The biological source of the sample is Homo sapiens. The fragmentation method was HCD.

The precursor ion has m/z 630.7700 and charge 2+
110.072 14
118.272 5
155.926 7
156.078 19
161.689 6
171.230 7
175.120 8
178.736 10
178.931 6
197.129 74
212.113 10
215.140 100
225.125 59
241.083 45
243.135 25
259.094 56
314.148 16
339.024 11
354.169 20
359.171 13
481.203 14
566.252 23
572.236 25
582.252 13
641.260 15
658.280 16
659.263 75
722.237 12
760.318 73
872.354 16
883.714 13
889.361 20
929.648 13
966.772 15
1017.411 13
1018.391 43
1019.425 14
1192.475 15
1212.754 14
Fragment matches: imm(H) 110.072; y1 156.078; a2 215.140; b2-H2O 225.125; internal-EE-H2O 241.083; b2 243.135; internal-EE 259.094; y3 314.148; b3-H2O 354.169; y10(2+) 566.252; y5 572.236; y6-H2O 641.260; y6 659.263; y7 760.318; y8 889.361
Suggested sequence: ELEETSEETGH 0.99
Formula: C50H77N13O25
Mass error: +8.0 ppm
Matched intensity: 61%
Bond coverage: 8 of 10
Protein: Cingulin (CGN, Q9P2M7)
Location: 560-570
Measured neutral mass: 1259.525 Da